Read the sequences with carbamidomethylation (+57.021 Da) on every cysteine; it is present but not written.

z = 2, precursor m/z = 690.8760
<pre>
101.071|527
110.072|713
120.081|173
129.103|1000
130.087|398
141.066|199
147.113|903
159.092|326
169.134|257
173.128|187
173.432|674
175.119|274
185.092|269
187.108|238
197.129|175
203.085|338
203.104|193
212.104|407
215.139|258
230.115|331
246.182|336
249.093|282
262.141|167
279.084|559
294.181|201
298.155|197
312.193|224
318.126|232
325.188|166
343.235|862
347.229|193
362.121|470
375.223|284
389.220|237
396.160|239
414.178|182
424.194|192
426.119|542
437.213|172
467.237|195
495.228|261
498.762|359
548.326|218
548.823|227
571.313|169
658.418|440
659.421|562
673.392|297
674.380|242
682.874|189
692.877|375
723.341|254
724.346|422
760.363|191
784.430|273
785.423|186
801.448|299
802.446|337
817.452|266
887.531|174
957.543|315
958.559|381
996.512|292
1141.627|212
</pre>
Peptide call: GTQHALDPLTTVK
How sure: probable, 90%
Close rivals: -
Precursor mass error: -2.5 ppm
Explained intensity: 31%
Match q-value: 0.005
Precursor neutral mass: 1379.737 Da
Cleavage: one end was not made by the enzyme
Ions assigned: y_1 = 147.113, y_2 = 246.182, y_3 = 347.229, y_6 = 658.418, y_9 = 957.543, b_4 = 424.194, b_5 = 495.228, b_7 = 723.341, b_9 2+ = 467.237, y_1-H2O = 129.103, y_1-NH3 = 130.087, b_2-H2O = 141.066, internal PLT-H2O = 294.181, internal PLT = 312.193, internal HALD = 437.213, immonium Q = 101.071, immonium H = 110.072

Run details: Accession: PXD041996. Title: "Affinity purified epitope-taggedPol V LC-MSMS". Organism: Arabidopsis thaliana. Recorded for this sample: strain: T87 cell line; material: cultured cells; genotype: stably expressing 3xFLAG-10xHis-NRPE1 and GFP; extract: anti-FLAG affinity purified Pol V complex; medium: JPL3 medium. The sample was digested using trypsin. Fragmentation was carried out by HCD, with Q Exactive as the instrument.